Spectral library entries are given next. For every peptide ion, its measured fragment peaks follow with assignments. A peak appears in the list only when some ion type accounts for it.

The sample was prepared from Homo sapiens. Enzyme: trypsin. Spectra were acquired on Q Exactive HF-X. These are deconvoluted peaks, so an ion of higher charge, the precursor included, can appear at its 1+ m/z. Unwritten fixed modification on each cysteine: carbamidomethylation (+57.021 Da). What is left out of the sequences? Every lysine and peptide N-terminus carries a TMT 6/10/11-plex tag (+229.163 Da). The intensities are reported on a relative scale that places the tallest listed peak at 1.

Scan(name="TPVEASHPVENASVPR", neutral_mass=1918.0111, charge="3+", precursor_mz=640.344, ions={
    102.055: (0.029, "immonium E"),
    110.071: (1.000, "immonium H"),
    112.087: (0.032, "immonium R-NH3"),
    158.092: (0.027, "y_1-NH3+"),
    169.133: (0.262, "internal PV-CO"),
    175.119: (0.098, "y_1+"),
    197.103: (0.055, "internal SH-CO"),
    197.128: (0.114, "internal PV"),
    225.098: (0.019, "internal SH"),
    230.170: (0.194, "cleaved tag"),
    235.119: (0.028, "internal HP"),
    255.145: (0.117, "y_2-NH3+"),
    272.172: (0.123, "y_2+"),
    303.223: (0.066, "a_1+"),
    326.171: (0.093, "internal PVE"),
    331.218: (0.229, "b_1+"),
    371.240: (0.024, "y_3+"),
    397.208: (0.020, "internal PVEA"),
    440.214: (0.028, "internal PVEN"),
    458.272: (0.056, "y_4+"),
    484.762: (0.024, "y_9++"),
    499.344: (0.028, "a_3+"),
    511.251: (0.023, "internal PVENA"),
    527.339: (0.108, "b_3+"),
    529.308: (0.065, "y_5+"),
    628.389: (0.021, "a_4+"),
    643.352: (0.157, "y_6+"),
    656.382: (0.289, "b_4+"),
    699.424: (0.029, "a_5+"),
    727.419: (0.298, "b_5+"),
    754.381: (0.025, "y_7-H2O+"),
    772.395: (0.333, "y_7+"),
    786.456: (0.114, "a_6+"),
    796.441: (0.214, "b_6-H2O+"),
    814.451: (0.492, "b_6+"),
    871.463: (0.180, "y_8+"),
    923.516: (0.147, "a_7+"),
    933.501: (0.051, "b_7-H2O+"),
    950.508: (0.018, "y_9-H2O+"),
    951.509: (0.129, "b_7+"),
    968.516: (0.862, "y_9+"),
    1087.564: (0.050, "y_10-H2O+"),
    1105.576: (0.023, "y_10+"),
    1147.632: (0.020, "b_9+"),
    1390.717: (0.021, "b_11+"),
    1530.773: (0.021, "b_13-H2O+")
})
Confidence: 99%

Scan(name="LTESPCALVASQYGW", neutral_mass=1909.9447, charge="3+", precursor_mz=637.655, ions={
    101.071: (0.195, "immonium Q"),
    102.055: (0.045, "immonium E"),
    136.076: (0.412, "immonium Y"),
    159.092: (0.370, "immonium W"),
    205.097: (0.550, "y_1+"),
    230.170: (0.308, "cleaved tag"),
    244.108: (0.098, "y_2-H2O+"),
    262.119: (0.565, "y_2+"),
    269.125: (0.071, "internal ASQ-H2O"),
    287.135: (0.076, "internal ASQ"),
    329.128: (0.112, "internal PCA"),
    343.254: (0.106, "b_1+"),
    425.183: (0.071, "y_3+"),
    442.212: (0.061, "internal PCAL"),
    444.302: (0.102, "b_2+"),
    573.345: (0.410, "b_3+"),
    632.381: (0.081, "a_4+"),
    642.366: (0.271, "b_4-H2O+"),
    660.377: (1.000, "b_4+"),
    889.465: (0.058, "a_6+"),
    917.460: (0.412, "b_6+"),
    960.503: (0.087, "a_7+"),
    988.498: (0.963, "b_7+"),
    1101.581: (0.350, "b_8+"),
    1200.647: (0.058, "b_9+")
})
Confidence: 99%

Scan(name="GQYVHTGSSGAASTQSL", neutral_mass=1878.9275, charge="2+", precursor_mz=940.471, ions={
    101.071: (0.036, "immonium Q"),
    110.071: (0.099, "immonium H"),
    132.102: (0.066, "y_1+"),
    188.103: (0.045, "internal QS-CO"),
    198.087: (0.069, "internal QS-H2O"),
    216.098: (0.048, "internal QS"),
    230.113: (0.109, "internal TQ"),
    230.170: (0.097, "cleaved tag"),
    299.135: (0.072, "internal STQ-H2O"),
    317.146: (0.048, "internal STQ"),
    329.182: (0.060, "y_3-H2O+"),
    347.193: (0.039, "y_3+"),
    415.250: (0.108, "b_2+"),
    521.269: (0.084, "b_8-H2O++"),
    550.317: (0.091, "a_3+"),
    573.789: (0.099, "b_9++"),
    578.314: (0.294, "b_3+"),
    628.812: (0.174, "b_11-H2O++"),
    649.385: (0.117, "a_4+"),
    664.332: (0.108, "b_12-H2O++"),
    677.382: (0.592, "b_4+"),
    707.849: (0.271, "b_13-H2O++"),
    716.854: (0.132, "b_13++"),
    814.440: (0.375, "b_5+"),
    915.487: (0.309, "b_6+"),
    972.507: (0.054, "b_7+"),
    1059.540: (0.093, "b_8+"),
    1128.558: (0.149, "b_9-H2O+"),
    1185.584: (0.554, "b_10-H2O+"),
    1203.594: (0.463, "b_10+"),
    1274.632: (1.000, "b_11+"),
    1345.668: (0.436, "b_12+"),
    1515.734: (0.146, "b_14-H2O+")
})
Confidence: 99%

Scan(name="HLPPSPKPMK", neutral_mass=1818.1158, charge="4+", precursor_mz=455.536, ions={
    110.071: (0.204, "immonium H"),
    157.097: (0.065, "internal PS-CO"),
    185.092: (0.055, "internal PS"),
    195.113: (0.050, "internal PP"),
    230.170: (1.000, "cleaved tag"),
    240.661: (0.042, "b_2++"),
    264.134: (0.050, "internal PPS-H2O"),
    282.145: (0.074, "internal PPS"),
    339.234: (0.190, "a_1+"),
    367.229: (0.967, "b_1+"),
    376.276: (0.539, "y_1+"),
    452.318: (0.125, "a_2+"),
    480.313: (0.749, "b_2+"),
    507.317: (0.132, "y_2+"),
    524.344: (0.052, "internal SPK-H2O"),
    542.350: (0.083, "internal SPK"),
    577.366: (0.144, "b_3+"),
    604.369: (0.718, "y_3+"),
    639.404: (0.081, "internal PSPK"),
    961.626: (0.353, "y_4+"),
    1058.679: (0.981, "y_5+"),
    1145.713: (0.364, "y_6+"),
    1242.765: (0.548, "y_7+"),
    1339.817: (0.132, "y_8+")
})
Confidence: 99%